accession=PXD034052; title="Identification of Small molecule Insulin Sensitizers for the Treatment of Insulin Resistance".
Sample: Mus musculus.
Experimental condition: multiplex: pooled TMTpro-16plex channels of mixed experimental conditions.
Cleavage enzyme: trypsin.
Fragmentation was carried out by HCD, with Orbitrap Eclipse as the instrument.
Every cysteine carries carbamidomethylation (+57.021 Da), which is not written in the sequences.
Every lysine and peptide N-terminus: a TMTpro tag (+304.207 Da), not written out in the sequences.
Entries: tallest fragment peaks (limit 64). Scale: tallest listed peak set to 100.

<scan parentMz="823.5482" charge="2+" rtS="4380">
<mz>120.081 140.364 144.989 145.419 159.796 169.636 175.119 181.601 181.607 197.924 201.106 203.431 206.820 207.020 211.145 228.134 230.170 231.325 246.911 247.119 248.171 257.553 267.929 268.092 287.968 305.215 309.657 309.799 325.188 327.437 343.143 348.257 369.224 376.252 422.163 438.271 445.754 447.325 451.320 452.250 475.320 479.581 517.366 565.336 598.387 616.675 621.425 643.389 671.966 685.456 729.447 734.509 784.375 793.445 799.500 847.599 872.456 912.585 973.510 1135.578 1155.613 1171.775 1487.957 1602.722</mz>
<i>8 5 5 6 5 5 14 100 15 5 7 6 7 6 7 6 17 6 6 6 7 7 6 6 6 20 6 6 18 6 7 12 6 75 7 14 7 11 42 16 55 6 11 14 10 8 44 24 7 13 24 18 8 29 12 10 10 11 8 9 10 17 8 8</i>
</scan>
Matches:
1) AVPLNLIGLK | 99%
Modified residues: only the fixed ones
Theoretical neutral mass: 1645.0788 Da
Precursor mass error: +1.9 ppm
Protein match: Phosphoserine aminotransferase (Psat1, Q99K85)
Location: 85-94
Species: Mus musculus
Measured neutral mass: 1645.082 Da
Termini: one end was not made by the enzyme
What each peak is: 305.22 = tag ion, 325.19 = int(PLN), 348.26 = a1+, 376.25 = b1+, 438.27 = int(PLNL), 447.33 = a2+, 451.32 = y1+, 475.32 = b2+, 621.43 = y3+, 685.46 = b4+, 734.51 = y4+, 799.50 = b5+, 847.60 = y5+, 912.59 = b6+, 1171.78 = y8+